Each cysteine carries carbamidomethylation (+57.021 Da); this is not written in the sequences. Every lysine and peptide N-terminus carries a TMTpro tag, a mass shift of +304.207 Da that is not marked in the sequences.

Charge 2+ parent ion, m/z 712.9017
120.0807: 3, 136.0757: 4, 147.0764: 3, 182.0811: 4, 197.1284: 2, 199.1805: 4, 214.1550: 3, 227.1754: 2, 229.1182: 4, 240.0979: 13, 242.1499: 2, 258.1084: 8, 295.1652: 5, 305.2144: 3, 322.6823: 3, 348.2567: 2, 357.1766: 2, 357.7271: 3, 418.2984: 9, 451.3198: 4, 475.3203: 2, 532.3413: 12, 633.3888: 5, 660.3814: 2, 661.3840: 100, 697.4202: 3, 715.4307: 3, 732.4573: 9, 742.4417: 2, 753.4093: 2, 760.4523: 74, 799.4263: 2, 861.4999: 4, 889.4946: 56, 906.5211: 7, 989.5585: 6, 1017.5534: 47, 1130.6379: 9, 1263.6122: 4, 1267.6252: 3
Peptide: LNEVEQLLY
Estimated confidence: near certain, 99%
Mods: only the fixed ones | Formula: C59[13C]7H106N12[15N]2O20 | Calculated monoisotopic mass: 1423.7883 Da | Share of listed intensity explained: 89% | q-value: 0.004 | Peptide ends: one end was not made by the enzyme
Peak labels:
120.0807: 3 "?", 136.0757: 4 "imm. Y", 147.0764: 3 "?", 182.0811: 4 "y1", 197.1284: 2 "?", 199.1805: 4 "internal LL-CO", 214.1550: 3 "internal QL-CO", 227.1754: 2 "internal LL", 229.1182: 4 "internal EV", 240.0979: 13 "internal EQ-H2O", 242.1499: 2 "internal QL", 258.1084: 8 "internal EQ", 295.1652: 5 "y2", 305.2144: 3 "tag ion", 322.6823: 3 "?", 348.2567: 2 "?", 357.1766: 2 "internal VEQ", 357.7271: 3 "?", 418.2984: 9 "b1", 451.3198: 4 "?", 475.3203: 2 "?", 532.3413: 12 "b2", 633.3888: 5 "a3", 660.3814: 2 "?", 661.3840: 100 "b3", 697.4202: 3 "?", 715.4307: 3 "?", 732.4573: 9 "a4", 742.4417: 2 "b4-H2O", 753.4093: 2 "?", 760.4523: 74 "b4", 799.4263: 2 "?", 861.4999: 4 "a5", 889.4946: 56 "b5", 906.5211: 7 "?", 989.5585: 6 "a6", 1017.5534: 47 "b6", 1130.6379: 9 "b7", 1263.6122: 4 "?", 1267.6252: 3 "?"

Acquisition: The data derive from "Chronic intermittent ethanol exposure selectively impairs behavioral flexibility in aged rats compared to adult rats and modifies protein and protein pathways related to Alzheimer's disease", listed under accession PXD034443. The sample under study is from Rattus norvegicus. Experimental condition: material: hippocampus; time: aged (70 weeks old at start); tmt mix: ethanol gavage and water gavage rats; fraction: 22. Proteins were proteolysed with trypsin. Measurements were performed with Q Exactive HF as the instrument.